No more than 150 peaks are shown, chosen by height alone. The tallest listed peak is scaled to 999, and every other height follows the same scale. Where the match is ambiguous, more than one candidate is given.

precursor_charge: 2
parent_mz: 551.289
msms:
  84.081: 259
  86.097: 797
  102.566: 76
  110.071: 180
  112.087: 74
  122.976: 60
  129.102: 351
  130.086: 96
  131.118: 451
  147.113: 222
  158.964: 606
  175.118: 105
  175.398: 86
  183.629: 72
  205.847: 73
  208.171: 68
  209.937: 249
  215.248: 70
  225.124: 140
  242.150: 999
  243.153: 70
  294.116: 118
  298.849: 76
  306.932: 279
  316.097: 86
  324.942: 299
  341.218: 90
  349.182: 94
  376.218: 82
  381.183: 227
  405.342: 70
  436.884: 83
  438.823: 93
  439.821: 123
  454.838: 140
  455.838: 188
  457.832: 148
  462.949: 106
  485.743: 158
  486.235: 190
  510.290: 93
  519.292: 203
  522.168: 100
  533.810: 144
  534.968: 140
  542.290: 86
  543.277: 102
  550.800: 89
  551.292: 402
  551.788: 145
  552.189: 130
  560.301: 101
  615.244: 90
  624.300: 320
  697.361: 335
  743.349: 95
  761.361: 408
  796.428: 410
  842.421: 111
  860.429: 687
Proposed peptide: LQVHTM[Oxidation]TQK, probability 99%
Modifications: oxidation on M6
Elemental formula: C46H80N14O15S
Cleavages seen: 5 of 8
Observed mass: 1100.563 Da
Annotated peaks: 147.11 is y_1; 376.22 is y_3; 624.30 is y_5; 761.36 is y_6; 381.18 is y_6^2; 860.43 is y_7; 242.15 is b_2; 341.22 is b_3; 129.10 is y_1-H2O; 130.09 is y_1-NH3; 560.30 is y_5-CH4SO; 697.36 is y_6-CH4SO; 743.35 is y_6-H2O; 349.18 is y_6-CH4SO^2; 796.43 is y_7-CH4SO; 842.42 is y_7-H2O; 485.74 is y_8-H2O^2; 486.24 is y_8-NH3^2; 225.12 is b_2-NH3; 519.29 is prec-CH4SO^2; 551.29 is prec^2; 84.08 is Imm-K-NH3; 86.10 is Imm-L/I; 110.07 is Imm-H; 243.15 is b_2 iso1

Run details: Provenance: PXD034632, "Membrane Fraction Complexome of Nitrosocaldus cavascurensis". This one is from Candidatus Nitrosocaldus cavascurensis. The study investigates the subunit composition of the archaeal ammonia monooxygenase (AMO) complex using blue-native PAGE complexome profiling of membrane protein complexes. This dataset covers the thermophilic ammonia-oxidizing archaeon Nitrosocaldus cavascurensis, grown as a bioreactor batch culture; selected gel bands from one membrane preparation were analysed by mass spectrometry. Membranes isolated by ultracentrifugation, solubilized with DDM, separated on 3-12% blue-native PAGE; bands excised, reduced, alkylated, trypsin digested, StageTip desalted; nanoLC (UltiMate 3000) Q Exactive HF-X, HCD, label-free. Sample conditions: material: cell membrane fraction; medium: freshwater medium with 1 mM ammonium chloride and 1 mM pyruvate; setting: bioreactor batch culture at 68 °C, pH 7.0; extract: n-dodecyl-beta-D-maltoside solubilized membrane proteins, blue-native PAGE gel bands. Enzymatic digestion was performed using trypsin. The peak lists were processed by MaxQuant, which moves fragments of known charge to their 1+ m/z.